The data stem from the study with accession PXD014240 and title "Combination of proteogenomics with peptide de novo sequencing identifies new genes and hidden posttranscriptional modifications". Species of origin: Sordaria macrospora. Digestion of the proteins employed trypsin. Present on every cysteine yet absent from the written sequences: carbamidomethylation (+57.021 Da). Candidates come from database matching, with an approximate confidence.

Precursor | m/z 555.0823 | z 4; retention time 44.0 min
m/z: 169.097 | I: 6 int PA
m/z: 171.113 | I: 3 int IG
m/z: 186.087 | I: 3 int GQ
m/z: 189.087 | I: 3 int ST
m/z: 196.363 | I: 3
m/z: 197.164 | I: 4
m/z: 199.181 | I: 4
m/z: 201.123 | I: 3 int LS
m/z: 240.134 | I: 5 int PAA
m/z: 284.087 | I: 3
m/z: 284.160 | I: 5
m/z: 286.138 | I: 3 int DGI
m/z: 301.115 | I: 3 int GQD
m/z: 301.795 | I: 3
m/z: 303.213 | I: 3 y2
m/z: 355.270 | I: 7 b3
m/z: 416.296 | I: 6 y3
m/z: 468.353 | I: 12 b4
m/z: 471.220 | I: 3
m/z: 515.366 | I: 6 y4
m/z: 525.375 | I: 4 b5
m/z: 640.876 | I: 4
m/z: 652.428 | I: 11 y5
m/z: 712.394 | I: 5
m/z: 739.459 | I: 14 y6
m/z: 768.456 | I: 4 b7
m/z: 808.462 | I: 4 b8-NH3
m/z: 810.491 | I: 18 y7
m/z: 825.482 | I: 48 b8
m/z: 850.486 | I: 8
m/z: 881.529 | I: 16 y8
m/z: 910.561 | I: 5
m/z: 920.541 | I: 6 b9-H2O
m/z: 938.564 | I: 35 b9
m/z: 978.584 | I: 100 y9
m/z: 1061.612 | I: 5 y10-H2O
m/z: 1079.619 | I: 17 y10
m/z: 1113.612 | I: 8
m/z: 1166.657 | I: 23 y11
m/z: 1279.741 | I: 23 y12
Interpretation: KLLIGQDGILSTPAASHVIRK - firm, 99%
Modifications: none; Precursor mass error: -0.2 ppm; Bonds covered: 16 of 20; Organism: Sordaria macrospora; Measured neutral mass: 2216.300 Da